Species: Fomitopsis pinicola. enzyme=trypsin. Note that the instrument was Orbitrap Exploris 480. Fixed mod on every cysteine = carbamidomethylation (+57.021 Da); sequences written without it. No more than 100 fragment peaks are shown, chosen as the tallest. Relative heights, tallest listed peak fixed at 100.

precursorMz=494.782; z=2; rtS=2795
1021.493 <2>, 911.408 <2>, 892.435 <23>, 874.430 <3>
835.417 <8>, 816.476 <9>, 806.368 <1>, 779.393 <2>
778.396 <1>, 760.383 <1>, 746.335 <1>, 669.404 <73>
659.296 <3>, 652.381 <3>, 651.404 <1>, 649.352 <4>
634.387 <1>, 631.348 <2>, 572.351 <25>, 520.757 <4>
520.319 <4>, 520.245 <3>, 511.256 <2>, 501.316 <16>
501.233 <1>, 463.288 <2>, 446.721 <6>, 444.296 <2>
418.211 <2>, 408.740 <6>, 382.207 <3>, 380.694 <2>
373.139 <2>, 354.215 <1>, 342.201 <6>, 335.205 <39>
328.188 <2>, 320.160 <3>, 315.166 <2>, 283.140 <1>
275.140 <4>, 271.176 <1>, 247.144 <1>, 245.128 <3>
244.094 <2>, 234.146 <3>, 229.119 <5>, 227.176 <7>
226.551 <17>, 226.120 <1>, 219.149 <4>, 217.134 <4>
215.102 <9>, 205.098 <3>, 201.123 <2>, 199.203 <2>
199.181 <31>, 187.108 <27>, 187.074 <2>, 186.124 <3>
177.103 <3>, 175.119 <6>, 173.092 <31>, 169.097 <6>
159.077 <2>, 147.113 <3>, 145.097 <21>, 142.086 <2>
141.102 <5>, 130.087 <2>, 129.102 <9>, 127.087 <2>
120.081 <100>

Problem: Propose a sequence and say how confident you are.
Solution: {"TAFPAGGVLR": "confident"}

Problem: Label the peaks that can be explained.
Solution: 175.12 y1; 444.30 y4; 501.32 y5; 572.35 y6; 669.40 y7; 335.21 y7²⁺; 816.48 y8; 408.74 y8²⁺; 173.09 b2; 320.16 b3; 271.18 y2-NH3; 652.38 y7-NH3; 145.10 a2; 141.10 internal PA-CO; 169.10 internal PA; 217.13 internal FP-CO; 226.12 internal PAG; 245.13 internal FP; 283.14 internal PAGG; 382.21 internal PAGGV; 120.08 immonium F
Looks chimeric with: LLDVFGGEEGKTSK/3 at m/z 493.93, with 147.11 y1; 227.18 b2; 234.15 y2; 342.20 b3; 463.29 y4; 649.35 y6; 778.40 y7; 835.42 y8; 892.44 y9